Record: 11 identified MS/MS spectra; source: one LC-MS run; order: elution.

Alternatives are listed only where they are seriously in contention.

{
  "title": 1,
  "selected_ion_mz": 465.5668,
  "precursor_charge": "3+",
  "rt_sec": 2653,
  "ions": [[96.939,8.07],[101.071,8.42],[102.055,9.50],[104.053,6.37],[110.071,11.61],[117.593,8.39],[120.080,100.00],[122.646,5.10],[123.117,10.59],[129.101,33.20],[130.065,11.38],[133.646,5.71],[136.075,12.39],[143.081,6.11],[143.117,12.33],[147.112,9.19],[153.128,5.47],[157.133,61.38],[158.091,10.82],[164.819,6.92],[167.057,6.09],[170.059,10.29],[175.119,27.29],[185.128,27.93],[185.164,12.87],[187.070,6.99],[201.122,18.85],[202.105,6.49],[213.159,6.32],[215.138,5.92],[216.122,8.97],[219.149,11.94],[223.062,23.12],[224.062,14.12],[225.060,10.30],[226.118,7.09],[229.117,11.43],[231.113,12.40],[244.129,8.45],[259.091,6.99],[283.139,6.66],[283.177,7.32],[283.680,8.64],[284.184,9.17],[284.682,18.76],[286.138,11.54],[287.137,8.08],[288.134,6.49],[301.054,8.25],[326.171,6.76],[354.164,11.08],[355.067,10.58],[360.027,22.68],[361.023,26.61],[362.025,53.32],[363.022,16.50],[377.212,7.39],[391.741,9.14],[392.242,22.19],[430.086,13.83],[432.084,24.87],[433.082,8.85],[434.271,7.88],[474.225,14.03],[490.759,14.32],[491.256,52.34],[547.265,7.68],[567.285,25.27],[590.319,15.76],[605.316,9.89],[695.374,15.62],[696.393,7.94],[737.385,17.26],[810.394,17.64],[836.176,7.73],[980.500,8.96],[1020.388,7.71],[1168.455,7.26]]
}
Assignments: y1 at 175.119, y3 at 377.212, y4 at 491.256, y5 at 590.319, y6 at 737.385, b2 at 259.091, y1-17 at 158.091, y4-17 at 474.225, b3-18 at 354.164, a1 at 102.055, imm(Q) at 101.071, imm(F) at 120.080
Ranking:
#1 EELTGQFVNTTR [99%]
Molecular formula: C59H95N17O22
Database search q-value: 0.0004

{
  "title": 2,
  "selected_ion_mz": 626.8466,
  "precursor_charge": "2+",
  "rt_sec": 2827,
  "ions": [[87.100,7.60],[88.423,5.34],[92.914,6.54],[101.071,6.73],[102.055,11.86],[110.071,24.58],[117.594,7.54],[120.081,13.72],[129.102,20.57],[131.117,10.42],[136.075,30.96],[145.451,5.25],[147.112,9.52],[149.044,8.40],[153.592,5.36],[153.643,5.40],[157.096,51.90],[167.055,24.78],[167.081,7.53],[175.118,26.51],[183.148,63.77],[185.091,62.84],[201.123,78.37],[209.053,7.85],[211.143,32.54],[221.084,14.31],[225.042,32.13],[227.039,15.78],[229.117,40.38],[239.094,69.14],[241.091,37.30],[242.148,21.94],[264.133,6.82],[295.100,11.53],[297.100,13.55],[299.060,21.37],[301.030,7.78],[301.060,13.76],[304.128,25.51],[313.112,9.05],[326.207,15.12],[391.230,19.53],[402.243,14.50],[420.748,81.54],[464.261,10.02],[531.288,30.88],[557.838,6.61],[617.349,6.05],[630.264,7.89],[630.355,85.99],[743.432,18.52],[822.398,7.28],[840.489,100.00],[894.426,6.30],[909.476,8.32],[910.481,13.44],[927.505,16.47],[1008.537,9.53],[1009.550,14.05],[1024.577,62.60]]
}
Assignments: y1 at 175.118, y3 at 402.243, y4 at 531.288, y5 at 630.355, y6 at 743.432, y7 at 840.489, y7^2+ at 420.748, y8^2+ at 464.261, y9 at 1024.577, b2 at 229.117, y8-17 at 910.481, a2 at 201.123, imm(E) at 102.055
Ranking:
#1 VEPSPIVELNR [99%]
Molecular formula: C55H93N15O18
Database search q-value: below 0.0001

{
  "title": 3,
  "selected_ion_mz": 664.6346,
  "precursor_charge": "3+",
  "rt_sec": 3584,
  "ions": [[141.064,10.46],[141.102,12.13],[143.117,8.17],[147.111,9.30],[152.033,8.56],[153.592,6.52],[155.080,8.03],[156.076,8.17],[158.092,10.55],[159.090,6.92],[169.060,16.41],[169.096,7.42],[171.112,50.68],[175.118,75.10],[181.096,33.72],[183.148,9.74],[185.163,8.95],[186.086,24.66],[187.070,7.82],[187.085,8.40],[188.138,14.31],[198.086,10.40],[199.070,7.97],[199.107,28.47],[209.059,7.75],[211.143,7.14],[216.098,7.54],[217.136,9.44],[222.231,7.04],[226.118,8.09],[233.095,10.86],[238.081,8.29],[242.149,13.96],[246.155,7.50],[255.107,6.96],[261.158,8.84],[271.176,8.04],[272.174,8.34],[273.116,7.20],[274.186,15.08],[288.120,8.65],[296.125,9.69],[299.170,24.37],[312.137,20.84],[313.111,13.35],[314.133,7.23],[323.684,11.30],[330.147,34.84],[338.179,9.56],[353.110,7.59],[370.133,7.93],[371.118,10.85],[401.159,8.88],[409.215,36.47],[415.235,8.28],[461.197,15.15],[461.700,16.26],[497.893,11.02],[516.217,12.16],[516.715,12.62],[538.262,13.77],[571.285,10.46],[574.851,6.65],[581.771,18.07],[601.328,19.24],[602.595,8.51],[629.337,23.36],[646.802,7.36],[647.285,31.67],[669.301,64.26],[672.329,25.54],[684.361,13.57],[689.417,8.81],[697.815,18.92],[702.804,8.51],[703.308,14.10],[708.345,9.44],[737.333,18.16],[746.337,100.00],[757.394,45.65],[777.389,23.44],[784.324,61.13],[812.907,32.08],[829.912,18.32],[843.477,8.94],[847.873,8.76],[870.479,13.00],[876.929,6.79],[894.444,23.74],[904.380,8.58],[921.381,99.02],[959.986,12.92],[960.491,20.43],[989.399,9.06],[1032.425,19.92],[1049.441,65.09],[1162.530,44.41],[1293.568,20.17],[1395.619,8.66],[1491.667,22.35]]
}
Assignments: y1 at 175.118, y2 at 338.179, y3 at 409.215, y4 at 538.262, y5 at 669.301, y6 at 784.324, y7 at 921.381, y7^2+ at 461.197, y8 at 1049.441, y9 at 1162.530, y9^2+ at 581.771, y10 at 1293.568, y10^2+ at 647.285, y11^2+ at 697.815, y12 at 1491.667, y12^2+ at 746.337, b2 at 171.112, b3 at 299.170, y1-17 at 158.092, y8-17 at 1032.425, y8-18^2+ at 516.217, y8-17^2+ at 516.715, y12-18^2+ at 737.333, a2 at 143.117, a3 at 271.176, internal PT-18 at 181.096, internal GQ at 186.086, internal QS-18 at 198.086, internal PT at 199.107, internal QS at 216.098, internal TM at 233.095, internal LQ at 242.149, internal GQS-18 at 255.107, internal GQS at 273.116, internal DPT-18 at 296.125, internal PTM-18 at 312.137, internal DPT at 314.133, internal PTM at 330.147, internal PTMLQ at 571.285, internal PTMLQH at 708.345, y7^2+ M+1 at 461.700
Ranking:
#1 LGQSDPTMLQHDMEAYR [99%]
Molecular formula: C83H130N24O29S2
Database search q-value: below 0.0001

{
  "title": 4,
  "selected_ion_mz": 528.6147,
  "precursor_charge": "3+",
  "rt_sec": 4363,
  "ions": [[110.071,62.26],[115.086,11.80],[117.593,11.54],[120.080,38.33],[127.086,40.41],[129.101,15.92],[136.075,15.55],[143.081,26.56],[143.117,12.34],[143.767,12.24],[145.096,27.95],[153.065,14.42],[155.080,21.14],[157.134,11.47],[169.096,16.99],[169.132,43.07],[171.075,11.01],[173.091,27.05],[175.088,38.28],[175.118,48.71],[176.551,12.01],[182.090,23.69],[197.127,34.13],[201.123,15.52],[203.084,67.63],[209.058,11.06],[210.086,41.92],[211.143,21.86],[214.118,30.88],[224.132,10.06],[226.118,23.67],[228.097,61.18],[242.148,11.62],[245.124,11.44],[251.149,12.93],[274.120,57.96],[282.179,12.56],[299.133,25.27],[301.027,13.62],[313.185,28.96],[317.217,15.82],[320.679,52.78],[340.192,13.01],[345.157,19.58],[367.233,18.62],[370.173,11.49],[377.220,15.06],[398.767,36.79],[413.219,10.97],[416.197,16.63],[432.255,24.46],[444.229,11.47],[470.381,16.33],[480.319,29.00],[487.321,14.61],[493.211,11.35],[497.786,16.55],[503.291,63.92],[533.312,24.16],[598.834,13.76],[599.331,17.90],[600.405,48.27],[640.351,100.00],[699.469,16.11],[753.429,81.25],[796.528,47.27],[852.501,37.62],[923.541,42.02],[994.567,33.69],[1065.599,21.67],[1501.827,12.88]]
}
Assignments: y1 at 175.118, y4 at 432.255, y5 at 503.291, y6 at 640.351, y6^2+ at 320.679, y7 at 753.429, y7^2+ at 377.220, y8 at 852.501, y9 at 923.541, y10 at 994.567, y10^2+ at 497.786, y11 at 1065.599, y11^2+ at 533.312, y12^2+ at 598.834, b3-18 at 228.097, b4-18 at 299.133, b5-18 at 370.173, internal AAA at 214.118, internal AAV at 242.148, internal AAM at 274.120, internal AAAV at 313.185, internal AAMA at 345.157, imm(H) at 110.071, y12^2+ M+1 at 599.331
Ranking:
#1 GSTAAMAAAVLHASGLR [99%]
Molecular formula: C66H114N22O21S
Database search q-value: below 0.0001

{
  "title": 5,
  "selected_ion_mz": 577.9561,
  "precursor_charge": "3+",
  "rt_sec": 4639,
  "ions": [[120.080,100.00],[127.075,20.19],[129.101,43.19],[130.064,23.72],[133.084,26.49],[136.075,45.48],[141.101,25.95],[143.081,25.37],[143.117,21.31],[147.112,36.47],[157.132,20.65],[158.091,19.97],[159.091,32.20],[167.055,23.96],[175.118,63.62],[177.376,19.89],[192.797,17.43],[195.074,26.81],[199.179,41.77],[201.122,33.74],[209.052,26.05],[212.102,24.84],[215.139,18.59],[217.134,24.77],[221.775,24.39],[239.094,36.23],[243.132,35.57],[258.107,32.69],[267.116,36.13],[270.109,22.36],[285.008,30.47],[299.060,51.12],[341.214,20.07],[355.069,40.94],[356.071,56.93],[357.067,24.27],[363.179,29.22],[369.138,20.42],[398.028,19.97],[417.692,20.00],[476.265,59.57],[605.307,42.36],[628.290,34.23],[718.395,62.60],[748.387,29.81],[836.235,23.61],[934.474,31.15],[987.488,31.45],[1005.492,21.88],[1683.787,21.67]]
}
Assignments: y1 at 175.118, y3 at 363.179, y4 at 476.265, y5 at 605.307, y6 at 718.395, y8 at 934.474, y9 at 1005.492, b2 at 258.107, b6 at 628.290, y1-17 at 158.091, y9-18 at 987.488, b4-17 at 369.138
Ranking:
#1 QEGAEIVATDLEIGMR [99%]
Molecular formula: C72H122N20O27S
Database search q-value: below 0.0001

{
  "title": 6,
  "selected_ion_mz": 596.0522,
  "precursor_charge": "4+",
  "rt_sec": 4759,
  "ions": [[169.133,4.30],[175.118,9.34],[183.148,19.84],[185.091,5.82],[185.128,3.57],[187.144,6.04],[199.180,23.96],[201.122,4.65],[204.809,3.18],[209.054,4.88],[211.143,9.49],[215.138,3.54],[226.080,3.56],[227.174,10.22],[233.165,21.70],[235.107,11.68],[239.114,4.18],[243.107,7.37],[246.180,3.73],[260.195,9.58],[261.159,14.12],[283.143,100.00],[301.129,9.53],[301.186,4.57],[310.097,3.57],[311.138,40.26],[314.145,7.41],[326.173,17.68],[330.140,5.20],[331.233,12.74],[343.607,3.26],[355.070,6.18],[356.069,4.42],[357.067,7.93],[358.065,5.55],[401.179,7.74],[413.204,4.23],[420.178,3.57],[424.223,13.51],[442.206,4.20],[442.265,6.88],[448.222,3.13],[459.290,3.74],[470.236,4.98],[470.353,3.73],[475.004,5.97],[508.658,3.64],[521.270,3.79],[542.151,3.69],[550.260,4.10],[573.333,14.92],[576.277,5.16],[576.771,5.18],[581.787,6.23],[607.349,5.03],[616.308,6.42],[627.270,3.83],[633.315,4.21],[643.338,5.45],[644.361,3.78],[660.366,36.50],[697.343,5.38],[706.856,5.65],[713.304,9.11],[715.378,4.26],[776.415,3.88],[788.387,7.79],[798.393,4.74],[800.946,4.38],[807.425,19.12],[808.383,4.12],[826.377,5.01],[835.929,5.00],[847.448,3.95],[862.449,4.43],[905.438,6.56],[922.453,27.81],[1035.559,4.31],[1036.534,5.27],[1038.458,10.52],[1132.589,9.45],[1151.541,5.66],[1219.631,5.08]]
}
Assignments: y2 at 260.195, y3 at 331.233, y4 at 459.290, y5 at 573.333, y6 at 660.366, y7 at 807.425, y8 at 922.453, y9 at 1035.559, y10 at 1132.589, y11 at 1219.631, b2 at 311.138, b3 at 424.223, b7 at 862.449, b9^2+ at 581.787, y4-17 at 442.265, y6-17 at 643.338, y8-17 at 905.438, a2 at 283.143, internal PL-28 at 183.148, internal SP at 185.091, internal AL at 185.128, internal LL-28 at 199.180, internal LS at 201.122, internal PL at 211.143, internal LL at 227.174, internal FL-28 at 233.165, internal FS at 235.107, internal TH at 239.114, internal NQ at 243.107, internal FL at 261.159, internal HY at 301.129, internal NQA at 314.145, internal SNQ at 330.140, internal SNQA at 401.179, internal SPLD at 413.204
Ranking:
#1 YFLLSTHYHSPLDFSNQALK [99%]
Molecular formula: C112H161N27O31
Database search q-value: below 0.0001

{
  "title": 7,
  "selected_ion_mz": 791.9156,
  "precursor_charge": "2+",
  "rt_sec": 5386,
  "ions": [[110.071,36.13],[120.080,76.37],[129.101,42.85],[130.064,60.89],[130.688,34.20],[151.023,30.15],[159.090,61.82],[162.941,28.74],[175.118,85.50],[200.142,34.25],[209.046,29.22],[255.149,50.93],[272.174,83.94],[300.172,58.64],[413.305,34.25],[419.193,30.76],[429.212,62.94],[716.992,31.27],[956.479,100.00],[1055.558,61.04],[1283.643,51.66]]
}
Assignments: y1 at 175.118, y8 at 956.479, y9 at 1055.558, y11 at 1283.643, b2 at 300.172, b3 at 429.212, a2 at 272.174, imm(F) at 120.080, imm(W) at 159.090
Ranking:
#1 WLEVVSSVYFPTR [90%]
Molecular formula: C76H111N17O20
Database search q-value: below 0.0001

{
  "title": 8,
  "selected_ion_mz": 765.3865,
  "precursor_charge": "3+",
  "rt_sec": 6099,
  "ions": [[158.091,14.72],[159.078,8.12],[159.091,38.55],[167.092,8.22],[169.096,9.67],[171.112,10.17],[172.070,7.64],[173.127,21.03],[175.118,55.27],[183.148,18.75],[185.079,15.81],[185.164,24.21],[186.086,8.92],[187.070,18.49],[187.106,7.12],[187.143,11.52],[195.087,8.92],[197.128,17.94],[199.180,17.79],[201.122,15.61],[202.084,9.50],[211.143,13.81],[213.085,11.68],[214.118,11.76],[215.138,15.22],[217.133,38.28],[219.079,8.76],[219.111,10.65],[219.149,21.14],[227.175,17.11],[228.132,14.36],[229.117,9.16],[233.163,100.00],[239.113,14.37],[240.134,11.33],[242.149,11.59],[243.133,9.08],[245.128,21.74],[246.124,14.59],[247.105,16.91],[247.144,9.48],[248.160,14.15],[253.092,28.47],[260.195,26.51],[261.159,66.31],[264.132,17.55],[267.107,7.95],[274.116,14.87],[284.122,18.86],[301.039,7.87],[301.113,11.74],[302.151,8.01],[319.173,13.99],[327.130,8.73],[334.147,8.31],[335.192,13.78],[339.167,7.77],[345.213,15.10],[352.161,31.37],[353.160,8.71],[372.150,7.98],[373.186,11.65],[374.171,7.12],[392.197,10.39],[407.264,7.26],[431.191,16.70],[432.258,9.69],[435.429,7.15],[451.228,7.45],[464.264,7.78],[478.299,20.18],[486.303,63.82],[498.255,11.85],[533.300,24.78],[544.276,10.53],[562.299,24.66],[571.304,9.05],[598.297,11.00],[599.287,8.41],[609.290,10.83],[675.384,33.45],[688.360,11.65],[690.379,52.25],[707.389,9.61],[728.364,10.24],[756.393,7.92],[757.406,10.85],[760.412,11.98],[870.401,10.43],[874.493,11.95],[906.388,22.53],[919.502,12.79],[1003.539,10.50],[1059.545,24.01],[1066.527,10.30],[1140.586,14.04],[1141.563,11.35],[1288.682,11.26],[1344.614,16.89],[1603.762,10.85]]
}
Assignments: y2 at 260.195, y3 at 407.264, y4 at 478.299, y6 at 690.379, y8 at 874.493, y9 at 1003.539, y10 at 1140.586, b2 at 261.159, b5-17 at 544.276, a2 at 233.163, internal PDA at 284.122, internal PDAF at 431.191, internal HEAI at 451.228
Ranking:
#1 IFVNSMSDLFHEAIPDAFIK [90%]
Molecular formula: C107H160N24O30S
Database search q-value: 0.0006

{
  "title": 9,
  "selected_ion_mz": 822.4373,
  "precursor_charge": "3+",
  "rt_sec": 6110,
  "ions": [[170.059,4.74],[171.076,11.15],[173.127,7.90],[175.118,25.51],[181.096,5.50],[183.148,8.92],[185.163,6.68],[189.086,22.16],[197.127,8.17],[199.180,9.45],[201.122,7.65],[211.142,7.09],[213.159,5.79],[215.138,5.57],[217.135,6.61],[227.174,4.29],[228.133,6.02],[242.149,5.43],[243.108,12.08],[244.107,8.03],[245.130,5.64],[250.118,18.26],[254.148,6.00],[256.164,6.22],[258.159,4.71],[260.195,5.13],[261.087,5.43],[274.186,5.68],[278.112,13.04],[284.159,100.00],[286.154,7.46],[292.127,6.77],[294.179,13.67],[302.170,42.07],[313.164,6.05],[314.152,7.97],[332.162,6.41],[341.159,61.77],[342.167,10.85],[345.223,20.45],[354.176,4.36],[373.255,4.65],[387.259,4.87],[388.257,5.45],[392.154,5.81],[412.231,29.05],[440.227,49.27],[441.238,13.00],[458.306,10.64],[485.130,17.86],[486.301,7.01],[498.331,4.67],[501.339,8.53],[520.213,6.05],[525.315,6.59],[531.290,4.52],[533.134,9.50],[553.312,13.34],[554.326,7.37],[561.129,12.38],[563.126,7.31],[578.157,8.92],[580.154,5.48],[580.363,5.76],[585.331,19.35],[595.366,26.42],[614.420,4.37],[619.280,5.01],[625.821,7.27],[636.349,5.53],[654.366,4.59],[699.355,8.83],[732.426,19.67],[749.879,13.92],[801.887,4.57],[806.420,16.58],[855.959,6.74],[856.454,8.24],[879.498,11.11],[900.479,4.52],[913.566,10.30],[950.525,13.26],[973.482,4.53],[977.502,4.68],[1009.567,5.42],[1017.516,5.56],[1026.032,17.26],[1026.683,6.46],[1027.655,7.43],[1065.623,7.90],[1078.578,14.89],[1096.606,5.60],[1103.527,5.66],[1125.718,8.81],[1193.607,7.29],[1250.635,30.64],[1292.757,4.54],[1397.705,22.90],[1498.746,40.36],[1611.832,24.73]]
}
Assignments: y1 at 175.118, y2 at 274.186, y3 at 345.223, y4 at 458.306, y5 at 595.366, y6 at 732.426, y7 at 879.498, y8 at 950.525, y9 at 1078.578, y10 at 1193.607, y11 at 1250.635, y11^2+ at 625.821, y12 at 1397.705, y12^2+ at 699.355, y13 at 1498.746, y13^2+ at 749.879, y14 at 1611.832, y14^2+ at 806.420, y15^2+ at 855.959, y17^2+ at 977.502, y18^2+ at 1026.032, b2 at 189.086, b3 at 302.170, y18-17^2+ at 1017.516, b2-18 at 171.076, b3-18 at 284.159, internal SI-28 at 173.127, internal IP-28 at 183.148, internal VI-28 at 185.163, internal IT-18 at 197.127, internal II-28 at 199.180, internal SI at 201.122, internal IP at 211.142, internal VI at 213.159, internal IT at 215.138, internal II at 227.174, internal GW at 244.107, internal WV-28 at 258.159, internal WV at 286.154, internal PGW at 341.159, internal PGWV at 440.227, internal PGWVI at 553.312, y15^2+ M+1 at 856.454
Ranking:
#1 TSIIPGWVITFGDQAFHHIAVR [99%]
Molecular formula: C116H173N31O29
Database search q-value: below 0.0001

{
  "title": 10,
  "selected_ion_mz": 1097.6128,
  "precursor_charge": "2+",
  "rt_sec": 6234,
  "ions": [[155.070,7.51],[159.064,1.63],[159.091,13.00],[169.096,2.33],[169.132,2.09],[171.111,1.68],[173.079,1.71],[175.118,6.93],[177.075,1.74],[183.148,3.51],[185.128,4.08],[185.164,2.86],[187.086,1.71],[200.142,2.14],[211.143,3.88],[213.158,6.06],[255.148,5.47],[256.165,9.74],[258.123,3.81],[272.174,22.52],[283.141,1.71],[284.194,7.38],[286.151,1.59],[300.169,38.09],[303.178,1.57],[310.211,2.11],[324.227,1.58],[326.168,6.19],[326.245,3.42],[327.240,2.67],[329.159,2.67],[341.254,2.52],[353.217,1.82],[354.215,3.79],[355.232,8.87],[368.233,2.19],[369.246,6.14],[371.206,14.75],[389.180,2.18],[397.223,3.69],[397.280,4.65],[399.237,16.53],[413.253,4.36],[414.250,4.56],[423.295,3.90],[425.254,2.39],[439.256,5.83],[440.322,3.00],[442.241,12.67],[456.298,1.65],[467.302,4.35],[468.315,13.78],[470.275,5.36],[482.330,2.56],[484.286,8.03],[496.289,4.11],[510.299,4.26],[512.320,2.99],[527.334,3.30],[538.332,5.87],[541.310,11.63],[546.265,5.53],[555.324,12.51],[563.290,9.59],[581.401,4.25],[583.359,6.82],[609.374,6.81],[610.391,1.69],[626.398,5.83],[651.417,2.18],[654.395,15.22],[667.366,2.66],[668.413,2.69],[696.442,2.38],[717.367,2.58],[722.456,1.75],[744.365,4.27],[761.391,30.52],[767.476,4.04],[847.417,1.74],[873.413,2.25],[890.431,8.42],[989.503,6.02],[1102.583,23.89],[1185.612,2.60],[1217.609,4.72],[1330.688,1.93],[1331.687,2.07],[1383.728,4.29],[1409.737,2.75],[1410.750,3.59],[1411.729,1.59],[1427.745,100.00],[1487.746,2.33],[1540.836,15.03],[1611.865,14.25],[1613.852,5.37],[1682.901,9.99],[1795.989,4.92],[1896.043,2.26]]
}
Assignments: y1 at 175.118, y2 at 303.178, y4 at 563.290, y6 at 761.391, y7 at 890.431, y8 at 989.503, y9 at 1102.583, y10 at 1217.609, y11 at 1330.688, y12 at 1427.745, y13 at 1540.836, y14 at 1611.865, y15 at 1682.901, y16 at 1795.989, b2 at 300.169, b3 at 399.237, b4 at 512.320, b5 at 583.359, b6 at 654.395, b7 at 767.476, y2-17 at 286.151, y4-17 at 546.265, y6-17 at 744.365, y7-17 at 873.413, y12-18 at 1409.737, a2 at 272.174, a6 at 626.398, internal LP-28 at 183.148, internal LA at 185.128, internal LV-28 at 185.164, internal LP at 211.143, internal LV at 213.158, internal LAA at 256.165, internal VLA at 284.194, internal LPI at 324.227, internal PID at 326.168, internal AALP at 353.217, internal VLAA at 355.232, internal LAAL at 369.246, internal PYQ at 389.180, internal LVLA at 397.280, internal LPID at 439.256, internal PIDLVE at 667.366, imm(W) at 159.091, y11 M+1 at 1331.687, y12-18 M+1 at 1410.750
Ranking:
#1 WLVLAALPIDLVEPTPYQR [99%]
Molecular formula: C105H164N24O27
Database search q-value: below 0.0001

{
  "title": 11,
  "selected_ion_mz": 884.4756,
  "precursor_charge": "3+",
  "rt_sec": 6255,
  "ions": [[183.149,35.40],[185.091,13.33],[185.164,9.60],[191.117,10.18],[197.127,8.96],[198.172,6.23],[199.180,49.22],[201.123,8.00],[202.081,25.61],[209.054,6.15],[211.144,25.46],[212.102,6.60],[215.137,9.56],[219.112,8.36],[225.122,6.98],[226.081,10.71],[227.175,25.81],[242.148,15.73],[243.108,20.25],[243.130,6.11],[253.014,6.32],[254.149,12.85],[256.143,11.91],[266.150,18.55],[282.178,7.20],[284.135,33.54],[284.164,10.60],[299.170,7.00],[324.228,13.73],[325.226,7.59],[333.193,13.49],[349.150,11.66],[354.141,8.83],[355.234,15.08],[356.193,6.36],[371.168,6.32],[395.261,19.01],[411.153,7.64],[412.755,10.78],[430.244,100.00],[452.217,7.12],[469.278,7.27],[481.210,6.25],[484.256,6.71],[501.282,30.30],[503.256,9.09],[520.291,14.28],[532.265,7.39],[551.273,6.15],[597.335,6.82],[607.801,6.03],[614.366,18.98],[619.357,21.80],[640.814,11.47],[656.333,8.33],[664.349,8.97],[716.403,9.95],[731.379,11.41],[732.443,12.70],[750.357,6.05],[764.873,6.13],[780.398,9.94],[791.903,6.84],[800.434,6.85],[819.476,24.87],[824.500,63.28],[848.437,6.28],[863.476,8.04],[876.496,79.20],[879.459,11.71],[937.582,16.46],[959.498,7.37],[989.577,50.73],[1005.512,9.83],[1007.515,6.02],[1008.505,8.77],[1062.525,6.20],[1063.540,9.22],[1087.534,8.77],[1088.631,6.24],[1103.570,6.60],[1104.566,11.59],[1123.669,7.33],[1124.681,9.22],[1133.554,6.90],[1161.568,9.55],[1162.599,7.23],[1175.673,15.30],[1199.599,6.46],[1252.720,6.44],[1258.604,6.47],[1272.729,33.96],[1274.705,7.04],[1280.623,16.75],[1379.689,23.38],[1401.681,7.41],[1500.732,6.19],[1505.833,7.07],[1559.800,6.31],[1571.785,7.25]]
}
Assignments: y4 at 520.291, y5 at 619.357, y6 at 732.443, y7 at 819.476, y8 at 876.496, y9 at 989.577, y11 at 1175.673, y12 at 1272.729, b2 at 219.112, b9 at 800.434, b13 at 1280.623, b13^2+ at 640.814, b14 at 1379.689, b18-18^2+ at 879.459, a2 at 191.117, internal GPG at 212.102
Ranking:
#1 FAGPGSLGLHEVDVPSVIGSLVTLMR [90%]
Molecular formula: C119H195N31O35S
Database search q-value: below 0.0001

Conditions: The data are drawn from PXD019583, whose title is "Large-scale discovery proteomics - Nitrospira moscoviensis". Organism: Nitrospira moscoviensis. Experimental condition: run type: fraction series; strain: M-1; genome: NZ_CP011801.1; material: cells; medium: NOB mineral salts medium with nitrite; setting: membrane bioreactor, steady state; extract: soluble protein fraction, high pH reversed-phase fractionated; fraction: high pH fraction 8. Peptides were generated by digestion with trypsin. Mass spectrometer: Q Exactive.